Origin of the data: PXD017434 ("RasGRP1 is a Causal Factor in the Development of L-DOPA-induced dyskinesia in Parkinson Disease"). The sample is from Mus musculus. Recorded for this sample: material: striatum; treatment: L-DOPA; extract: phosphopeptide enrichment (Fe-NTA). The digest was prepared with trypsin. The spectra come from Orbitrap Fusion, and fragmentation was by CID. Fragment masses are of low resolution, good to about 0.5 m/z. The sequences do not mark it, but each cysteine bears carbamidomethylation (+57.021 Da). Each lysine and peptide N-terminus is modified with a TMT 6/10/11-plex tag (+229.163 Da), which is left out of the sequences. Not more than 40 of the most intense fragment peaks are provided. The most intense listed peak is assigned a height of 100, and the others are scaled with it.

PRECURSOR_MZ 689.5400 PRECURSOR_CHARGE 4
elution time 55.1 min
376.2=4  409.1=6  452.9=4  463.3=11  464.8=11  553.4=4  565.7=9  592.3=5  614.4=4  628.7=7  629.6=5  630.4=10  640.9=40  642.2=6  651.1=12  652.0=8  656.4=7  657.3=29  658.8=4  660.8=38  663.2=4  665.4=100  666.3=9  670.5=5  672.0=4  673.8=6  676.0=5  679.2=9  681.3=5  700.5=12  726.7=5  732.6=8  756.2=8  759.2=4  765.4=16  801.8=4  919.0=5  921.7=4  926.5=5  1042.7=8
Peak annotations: 376.2: y1 +K, 463.3: y2 +S, 592.3: y3 +E, 672.0: y9++, 700.5: y10++ +G, 679.2: b10++, 1042.7: y7-H3PO4, 665.4: precursor-H3PO4++++
Proposed peptide: AEEEGGS[Phospho]EEEGSDRS[Phospho]PQESK 0.85 / AEEEGGS[Phospho]EEEGS[Phospho]DRSPQESK 0.10
Modified residues: phosphorylation on S7 and phosphorylation on S15; Chemical formula: C98[13C]8H171N27[15N]2O52P2; Monoisotopic mass: 2754.1312 Da; Bond coverage: 5 of 19; Source protein: Neurofilament medium polypeptide (Nefm, P08553); Observed mass: 2754.131 Da; Residues the ladder does not order: A1-E10, S12-Q17